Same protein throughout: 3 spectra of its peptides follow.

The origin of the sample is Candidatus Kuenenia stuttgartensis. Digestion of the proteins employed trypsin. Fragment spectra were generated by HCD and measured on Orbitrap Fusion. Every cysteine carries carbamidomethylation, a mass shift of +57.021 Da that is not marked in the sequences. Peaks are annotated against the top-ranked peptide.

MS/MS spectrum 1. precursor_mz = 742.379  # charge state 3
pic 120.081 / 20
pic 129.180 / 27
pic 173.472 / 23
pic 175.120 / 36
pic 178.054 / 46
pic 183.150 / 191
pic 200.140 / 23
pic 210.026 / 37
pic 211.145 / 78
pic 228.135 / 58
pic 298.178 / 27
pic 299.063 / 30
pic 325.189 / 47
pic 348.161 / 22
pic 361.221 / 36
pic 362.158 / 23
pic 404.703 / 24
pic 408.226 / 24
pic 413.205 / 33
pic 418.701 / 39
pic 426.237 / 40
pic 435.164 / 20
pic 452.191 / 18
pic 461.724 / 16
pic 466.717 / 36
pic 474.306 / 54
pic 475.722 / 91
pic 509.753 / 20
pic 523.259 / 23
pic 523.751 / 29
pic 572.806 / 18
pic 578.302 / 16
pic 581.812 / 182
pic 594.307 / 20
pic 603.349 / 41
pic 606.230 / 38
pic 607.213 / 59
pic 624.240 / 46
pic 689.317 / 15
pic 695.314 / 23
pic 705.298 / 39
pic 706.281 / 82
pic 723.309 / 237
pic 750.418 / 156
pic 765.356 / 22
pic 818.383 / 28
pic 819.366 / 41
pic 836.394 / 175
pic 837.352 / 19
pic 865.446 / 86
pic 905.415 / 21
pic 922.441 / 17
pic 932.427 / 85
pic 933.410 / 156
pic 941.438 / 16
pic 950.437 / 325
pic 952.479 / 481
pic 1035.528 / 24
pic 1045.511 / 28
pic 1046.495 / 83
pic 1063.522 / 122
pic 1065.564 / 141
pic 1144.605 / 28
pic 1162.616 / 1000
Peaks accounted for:
175.120,y1 +R
361.221,y3 +SV
474.306,y4 +L
603.349,y5 +E
750.418,y6 +F
865.446,y7 +D
952.479,y8 +S
1065.564,y9 +I
1162.616,y10 +P
581.812,y10++
452.191,b4
624.240,b6 +GD
723.309,b7 +V
362.158,b7++
836.394,b8 +L
418.701,b8++
950.437,b9 +N
475.722,b9++
1063.522,b10 +I
1144.605,y10-H2O
572.806,y10-H2O++
435.164,b4-NH3
606.230,b6-H2O
607.213,b6-NH3
705.298,b7-H2O
706.281,b7-NH3
818.383,b8-H2O
819.366,b8-NH3
932.427,b9-H2O
933.410,b9-NH3
466.717,b9-H2O++
1045.511,b10-H2O
1046.495,b10-NH3
523.259,b10-H2O++
523.751,b10-NH3++
695.314,a7
922.441,a9
1035.528,a10
183.150,int IP-CO
200.140,int LN-CO
211.145,int IP
228.135,int LN
298.178,int PIS
325.189,int NIP
413.205,int PISD
689.317,int PISDFE
120.081,immonium F
Candidate: QGHEGDVLNIPISDFELSVR
Estimated probability: 99%
Could also be: -

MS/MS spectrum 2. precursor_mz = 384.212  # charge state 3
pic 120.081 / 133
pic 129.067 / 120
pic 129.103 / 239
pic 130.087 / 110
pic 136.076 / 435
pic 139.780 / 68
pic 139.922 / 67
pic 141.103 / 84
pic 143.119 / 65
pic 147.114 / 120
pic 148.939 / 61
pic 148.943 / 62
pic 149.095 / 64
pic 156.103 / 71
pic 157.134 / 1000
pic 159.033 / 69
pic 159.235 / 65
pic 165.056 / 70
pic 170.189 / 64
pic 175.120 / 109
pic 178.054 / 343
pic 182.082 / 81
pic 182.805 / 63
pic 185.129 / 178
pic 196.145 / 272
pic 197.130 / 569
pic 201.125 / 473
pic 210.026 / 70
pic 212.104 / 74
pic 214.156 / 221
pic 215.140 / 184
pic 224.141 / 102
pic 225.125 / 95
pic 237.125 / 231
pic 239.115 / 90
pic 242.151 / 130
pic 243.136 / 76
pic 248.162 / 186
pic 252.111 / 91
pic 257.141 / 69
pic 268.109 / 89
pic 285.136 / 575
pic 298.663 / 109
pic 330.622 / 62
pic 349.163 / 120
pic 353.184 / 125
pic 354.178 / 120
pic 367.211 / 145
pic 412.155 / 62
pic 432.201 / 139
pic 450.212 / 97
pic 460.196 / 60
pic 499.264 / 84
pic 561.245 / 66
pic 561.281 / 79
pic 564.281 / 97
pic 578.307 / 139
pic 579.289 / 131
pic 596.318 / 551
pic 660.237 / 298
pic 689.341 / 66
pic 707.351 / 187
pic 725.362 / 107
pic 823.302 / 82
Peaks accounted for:
147.114,y1 +K
248.162,y2 +T
499.264,y4 +NH
596.318,y5 +P
298.663,y5++
725.362,y6 +E
185.129,b2 +AL
129.103,y1-H2O
130.087,y1-NH3
367.211,y3-H2O
578.307,y5-H2O
579.289,y5-NH3
707.351,y6-H2O
354.178,y6-H2O++
157.134,a2
349.163,int PNH
450.212,int PNHT
Candidate: ALQIEPNHTK
Estimated probability: 99%
Could also be: -

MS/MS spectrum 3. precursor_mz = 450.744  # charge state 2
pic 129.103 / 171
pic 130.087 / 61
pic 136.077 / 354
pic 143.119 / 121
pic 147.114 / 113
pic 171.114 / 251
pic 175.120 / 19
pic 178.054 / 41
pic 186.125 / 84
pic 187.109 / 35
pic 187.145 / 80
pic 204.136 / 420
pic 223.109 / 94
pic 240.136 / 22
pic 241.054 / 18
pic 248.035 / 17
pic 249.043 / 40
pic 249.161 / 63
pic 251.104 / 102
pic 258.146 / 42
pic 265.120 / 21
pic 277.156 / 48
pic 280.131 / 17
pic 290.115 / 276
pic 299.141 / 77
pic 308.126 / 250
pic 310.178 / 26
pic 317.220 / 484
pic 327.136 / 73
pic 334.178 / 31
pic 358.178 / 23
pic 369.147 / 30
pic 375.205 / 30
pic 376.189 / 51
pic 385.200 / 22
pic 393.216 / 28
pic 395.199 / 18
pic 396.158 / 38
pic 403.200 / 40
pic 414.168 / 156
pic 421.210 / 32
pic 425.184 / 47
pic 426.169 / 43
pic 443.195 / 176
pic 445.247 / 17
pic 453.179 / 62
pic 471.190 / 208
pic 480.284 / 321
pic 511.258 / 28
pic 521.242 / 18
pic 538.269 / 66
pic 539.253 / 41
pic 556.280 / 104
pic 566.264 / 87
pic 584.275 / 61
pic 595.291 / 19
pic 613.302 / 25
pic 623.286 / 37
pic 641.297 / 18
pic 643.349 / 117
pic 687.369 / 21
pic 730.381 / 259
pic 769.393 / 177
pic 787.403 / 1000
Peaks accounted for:
147.114,y1 +K
204.136,y2 +G
317.220,y3 +L
480.284,y4 +Y
643.349,y5 +Y
730.381,y6 +S
787.403,y7 +G
171.114,b2 +IG
258.146,b3 +S
421.210,b4 +Y
584.275,b5 +Y
129.103,y1-H2O
130.087,y1-NH3
186.125,y2-H2O
187.109,y2-NH3
769.393,y7-H2O
385.200,y7-H2O++
240.136,b3-H2O
403.200,b4-H2O
566.264,b5-H2O
143.119,a2
393.216,a4
556.280,a5
223.109,int SY-CO
249.161,int YL-CO
251.104,int SY
277.156,int YL
290.115,int GSY-H2O
299.141,int YY-CO
308.126,int GSY
327.136,int YY
334.178,int YLG
396.158,int SYY-H2O
414.168,int SYY
471.190,int GSYY
136.077,immonium Y
Candidate: IGSYYLGK
Estimated probability: 99%
Could also be: -

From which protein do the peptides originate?
RNA polymerase alpha subunit C-terminal domain-containing protein (KsCSTR_05280, Q1Q053, Kuenenia stuttgartiensis).

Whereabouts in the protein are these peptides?
IGSYYLGK (93-100), ALQIEPNHTK (186-195), QGHEGDVLNIPISDFELSVR (287-306).

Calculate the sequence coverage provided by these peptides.
38 of 380 amino acid residues (10%).